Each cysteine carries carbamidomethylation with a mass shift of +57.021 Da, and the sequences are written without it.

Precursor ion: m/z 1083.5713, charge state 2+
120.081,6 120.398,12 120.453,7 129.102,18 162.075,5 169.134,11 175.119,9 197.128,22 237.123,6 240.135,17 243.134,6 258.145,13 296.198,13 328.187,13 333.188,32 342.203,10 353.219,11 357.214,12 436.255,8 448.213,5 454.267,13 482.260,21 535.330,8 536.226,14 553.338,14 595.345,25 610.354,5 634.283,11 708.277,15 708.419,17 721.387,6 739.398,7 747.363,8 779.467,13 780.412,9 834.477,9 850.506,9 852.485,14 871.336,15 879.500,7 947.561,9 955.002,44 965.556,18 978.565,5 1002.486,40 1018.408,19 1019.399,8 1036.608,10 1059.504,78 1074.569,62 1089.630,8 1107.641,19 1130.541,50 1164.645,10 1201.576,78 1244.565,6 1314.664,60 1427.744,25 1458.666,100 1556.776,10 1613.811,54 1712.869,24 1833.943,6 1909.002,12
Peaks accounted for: 175.119 is y1 | 333.188 is y3 | 448.213 is y4 | 634.283 is y6 | 747.363 is y7 | 1002.486 is y10 | 1059.504 is y11 | 1130.541 is y12 | 1201.576 is y13 | 1314.664 is y14 | 1427.744 is y15 | 1556.776 is y16 | 1613.811 is y17 | 1712.869 is y18 | 1909.002 is y20 | 955.002 is y20(2+) | 258.145 is b2 | 454.267 is b4 | 553.338 is b5 | 610.354 is b6 | 739.398 is b7 | 852.485 is b8 | 965.556 is b9 | 1036.608 is b10 | 1107.641 is b11 | 1164.645 is b12 | 1833.943 is b19 | 240.135 is b2-H2O | 436.255 is b4-H2O | 535.330 is b5-H2O | 721.387 is b7-H2O | 834.477 is b8-H2O | 947.561 is b9-H2O | 1089.630 is b11-H2O | 1074.569 is p-H2O(2+) | 169.134 is PV-CO internal | 197.128 is PV internal | 243.134 is EI internal | 296.198 is PVV internal | 353.219 is PVVG internal | 482.260 is PVVGE internal | 595.345 is PVVGEI internal
Call: EKPVVGEIIAAGPGTIGEDGTR
Probability correct: 0.99
Modifications: none
Elemental formula: C93H156N26O33
Mass error: -2.2 ppm
Bonds covered: 15 of 21
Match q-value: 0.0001
Protein match: 20 kDa chaperonin, chloroplastic (AXG93_1040s1240, A0A176VF36)
Measured neutral mass: 2165.128 Da
Order taken from the database: E1-K2, P3-V4, P13-T15, G17-E18, G20-T21

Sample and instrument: The sample comes from Marchantia polymorpha. The digestion used trypsin. How were the spectra acquired? On Q Exactive Plus, using HCD.